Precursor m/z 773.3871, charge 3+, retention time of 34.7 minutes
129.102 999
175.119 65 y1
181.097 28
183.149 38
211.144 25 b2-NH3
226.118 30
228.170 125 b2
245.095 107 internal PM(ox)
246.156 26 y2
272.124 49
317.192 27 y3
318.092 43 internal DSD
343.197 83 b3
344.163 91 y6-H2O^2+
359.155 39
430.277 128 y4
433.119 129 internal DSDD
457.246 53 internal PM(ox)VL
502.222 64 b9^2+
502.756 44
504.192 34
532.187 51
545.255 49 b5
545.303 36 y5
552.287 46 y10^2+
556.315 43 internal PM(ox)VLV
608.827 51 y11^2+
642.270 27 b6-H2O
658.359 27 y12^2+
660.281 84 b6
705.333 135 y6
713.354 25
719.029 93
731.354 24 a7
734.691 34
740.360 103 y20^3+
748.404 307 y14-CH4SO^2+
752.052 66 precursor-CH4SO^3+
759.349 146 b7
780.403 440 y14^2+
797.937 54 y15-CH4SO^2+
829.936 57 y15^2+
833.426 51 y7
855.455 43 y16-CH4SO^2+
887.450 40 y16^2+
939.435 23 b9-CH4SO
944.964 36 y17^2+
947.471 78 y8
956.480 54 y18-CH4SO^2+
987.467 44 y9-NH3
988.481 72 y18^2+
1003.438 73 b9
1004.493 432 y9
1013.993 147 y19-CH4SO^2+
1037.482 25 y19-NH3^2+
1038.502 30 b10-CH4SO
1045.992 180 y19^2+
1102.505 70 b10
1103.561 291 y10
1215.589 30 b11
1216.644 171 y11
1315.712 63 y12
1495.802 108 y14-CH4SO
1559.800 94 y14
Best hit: VKDSDDVPM(ox)VLVGNKC(cam)DLAAR
Certainty: 0.99
Alternatives: none
PTMs: oxidation on M9 and carbamidomethylation on C16
Monoisotopic mass: 2317.1406 Da
Precursor error: -0.5 ppm
Protein match: GTPase HRas (HRAS, P01112)
Position in protein: 103-123
Precursor neutral mass: 2317.139 Da
Order taken from the database: P8-M9

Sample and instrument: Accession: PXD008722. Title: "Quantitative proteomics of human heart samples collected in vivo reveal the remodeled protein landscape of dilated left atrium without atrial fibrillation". The sample derives from Homo sapiens. Sample conditions: material: right atrium biopsy; clinical group: mitral valve regurgitation; fraction: 12. Proteins were cut into peptides with trypsin. Mass spectrometer Q Exactive, fragmentation HCD.